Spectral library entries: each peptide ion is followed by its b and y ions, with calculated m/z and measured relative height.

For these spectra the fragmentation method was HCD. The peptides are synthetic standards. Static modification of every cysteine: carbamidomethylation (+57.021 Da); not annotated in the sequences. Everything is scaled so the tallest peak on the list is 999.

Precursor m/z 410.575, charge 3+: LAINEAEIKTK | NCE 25
147.1128 51 y1
185.1284 389 b2
245.1734 46 y4(2+)
248.1605 65 y2
298.2125 17 b3
309.6947 6 y5(2+)
345.2133 33 y6(2+)
376.2554 65 y3
409.7346 34 y7(2+)
412.2554 15 b4
466.7560 441 y8(2+)
489.3395 108 y4
523.2980 999 y9(2+)
541.2980 55 b5
542.3058 11 b10(2+)
558.8166 879 y10(2+)
612.3351 8 b6
618.3821 134 y5
689.4192 179 y6
741.3777 11 b7
818.4618 155 y7
932.5048 214 y8

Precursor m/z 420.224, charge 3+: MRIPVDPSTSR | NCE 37
175.1190 999 y1
201.1201 76 b3(2+)
249.6465 46 b4(2+)
262.1510 70 y2
274.1454 148 y5(2+)
288.1489 325 b2
363.1987 146 y3
450.2307 401 y4
547.2834 517 y5
597.3541 107 b5
662.3104 24 y6
712.3810 202 b6

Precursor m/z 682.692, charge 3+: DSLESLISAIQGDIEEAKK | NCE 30
147.1128 58 y1
203.0663 312 b2
275.2078 41 y2
316.1503 143 b3
346.2449 64 y3
445.1929 163 b4
475.2875 82 y4
509.2642 74 y9(2+)
565.8062 98 y10(2+)
601.3248 136 y11(2+)
604.3301 97 y5
644.8408 485 y12(2+)
701.3828 575 y13(2+)
717.4141 67 y6
757.9249 222 y14(2+)
801.4409 999 y15(2+)
865.9622 839 y16(2+)
889.4625 485 y8
922.5042 200 y17(2+)
1017.5211 443 y9
1130.6052 196 y10
1201.6423 104 y11
1288.6743 326 y12

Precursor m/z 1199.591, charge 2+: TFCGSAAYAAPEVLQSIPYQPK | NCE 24
244.1656 105 y2
409.1540 36 b3
632.3402 625 y5
695.2817 59 b7
858.3451 61 b8
929.3822 107 b9
960.5149 97 y8
1000.4193 182 b10
1073.5990 81 y9
1398.7627 999 y12
1469.7998 430 y13
1540.8369 352 y14
1703.9003 225 y15
1774.9374 87 y16

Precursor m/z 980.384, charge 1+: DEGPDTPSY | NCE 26
269.1132 46 y2
302.0983 25 b3
366.1660 984 y3
399.1510 61 b4
467.2137 193 y4
514.1780 47 b5
615.2256 999 b6
679.2933 271 y6
712.2784 51 b7
736.3148 406 y7
799.3104 77 b8
865.3574 12 y8

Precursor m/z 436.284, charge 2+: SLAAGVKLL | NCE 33
132.1019 123 y1
201.1234 999 b2
245.1860 50 y2
272.1605 315 b3
343.1976 15 b4
373.2809 426 y3
400.2191 32 b5
472.3493 44 y4
499.2875 25 b6
529.3708 224 y5
600.4079 230 y6
671.4450 433 y7
740.4665 41 b8

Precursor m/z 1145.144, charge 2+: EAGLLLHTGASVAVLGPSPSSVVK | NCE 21
246.1812 49 y2
484.2766 133 b5
597.3607 151 b6
616.3665 206 y6
734.4196 312 b7
800.4512 285 y8
835.4672 384 b8
846.9676 443 y18(2+)
857.4727 999 y9
903.5096 195 y19(2+)
960.0516 126 y20(2+)
963.5258 202 b10
970.5568 505 y10
1016.5937 82 y21(2+)
1022.5573 114 b22(2+)
1045.1044 195 y22(2+)
1050.5579 117 b11
1069.6252 260 y11
1072.0916 330 b23(2+)
1080.6229 104 y23(2+)
1140.6624 434 y12
1149.6262 268 b12
1239.7307 127 y13
1319.7318 442 b14
1326.7627 187 y14
1397.7998 76 y15
1432.8158 684 b15
1454.8213 260 y16
1489.8373 208 b16
1555.8690 270 y17
1673.9221 59 b18
1692.9279 218 y18
1806.0120 88 y19

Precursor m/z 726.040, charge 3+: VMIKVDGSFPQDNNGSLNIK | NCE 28
147.1128 76 y1
231.1162 64 b2
244.1656 11 y4(2+)
260.1969 60 y2
344.2002 18 b3
374.2398 62 y3
415.7257 10 b8(2+)
472.2952 14 b4
487.3239 27 y4
551.7780 12 y10(2+)
571.3636 21 b5
574.3559 26 y5
600.3044 999 y11(2+)
601.8156 14 b11(2+)
631.3774 113 y6
673.8386 57 y12(2+)
686.3906 30 b6
716.3505 23 b13(2+)
717.3546 22 y13(2+)
743.4120 18 b7
745.4203 86 y7
830.4440 134 b8
859.4632 96 y8
916.9605 10 y17(2+)
973.5025 39 y18(2+)
974.4902 194 y9
977.5125 278 b9
1102.5487 54 y10
1199.6014 95 y11

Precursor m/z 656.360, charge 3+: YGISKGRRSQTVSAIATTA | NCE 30
191.1026 411 y2
292.1503 63 y3
710.8864 45 b13(2+)
746.4050 455 b14(2+)
802.9470 841 b15(2+)
838.4656 999 b16(2+)
888.9894 549 b17(2+)
939.5132 55 b18(2+)

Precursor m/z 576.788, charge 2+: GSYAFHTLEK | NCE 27
145.0608 117 b2
147.1128 336 y1
276.1554 150 y2
308.1241 417 b3
314.1767 24 y5(2+)
379.1612 293 b4
387.7109 93 y6(2+)
389.2395 99 y3
423.2294 258 y7(2+)
439.2138 6 b8(2+)
490.2871 300 y4
503.7351 8 b9(2+)
504.7611 999 y8(2+)
526.2296 51 b5
548.2771 280 y9(2+)
627.3461 547 y5
663.2885 130 b6
764.3362 78 b7
774.4145 789 y6
845.4516 697 y7
877.4203 86 b8
1006.4629 227 b9
1008.5149 186 y8